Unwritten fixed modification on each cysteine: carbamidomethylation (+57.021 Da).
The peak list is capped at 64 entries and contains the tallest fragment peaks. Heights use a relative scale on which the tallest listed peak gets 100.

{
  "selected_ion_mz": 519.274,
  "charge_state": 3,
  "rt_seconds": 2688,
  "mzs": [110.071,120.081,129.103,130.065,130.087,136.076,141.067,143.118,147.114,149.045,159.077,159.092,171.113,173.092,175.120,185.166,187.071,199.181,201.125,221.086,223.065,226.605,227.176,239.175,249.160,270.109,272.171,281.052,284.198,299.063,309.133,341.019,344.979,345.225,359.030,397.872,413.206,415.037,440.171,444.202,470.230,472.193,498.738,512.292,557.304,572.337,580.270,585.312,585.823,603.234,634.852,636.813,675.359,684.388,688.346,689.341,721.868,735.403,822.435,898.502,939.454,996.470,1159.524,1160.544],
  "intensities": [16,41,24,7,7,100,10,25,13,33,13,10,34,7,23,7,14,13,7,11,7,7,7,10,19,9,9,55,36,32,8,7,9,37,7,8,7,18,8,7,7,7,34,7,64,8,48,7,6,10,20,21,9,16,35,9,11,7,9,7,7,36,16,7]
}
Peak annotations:
mz,ion
175.12,y1
345.23,y3
557.30,y5
688.35,y6
413.21,y7++
939.45,y9
470.23,y9++
996.47,y10
498.74,y10++
1159.52,y11
580.27,y11++
636.81,y12++
721.87,y14++
171.11,b2
284.20,b3
143.12,a2
199.18,internal IL-CO
227.18,internal IL
309.13,internal GGGH
110.07,H immonium
136.08,Y immonium
What it could be:
#1 IGILYGGGHMPDLGR (almost certain)
Elemental formula: C69H110N20O19S | Theoretical neutral mass: 1554.7977 Da | Order not shown by the fragments: P11-D12, L13-G14

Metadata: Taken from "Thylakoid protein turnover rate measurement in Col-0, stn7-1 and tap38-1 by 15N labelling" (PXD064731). The sample is from Arabidopsis thaliana. The study asks how state transitions affect thylakoid protein turnover in Arabidopsis. In vivo 15N labelling was used to measure turnover rates in wild type Col-0 and in stn7-1 and tap38-1 knockout mutants, which are locked in State I and State II respectively. Only two wild-type runs, at labelling time points T0 and T1, are present here. Conditions of this sample: strain: Col-0; genotype: wild type; treatment: 15N metabolic labelling. The digesting enzyme was trypsin. Which instrument and fragmentation? Orbitrap Exploris 240 and HCD.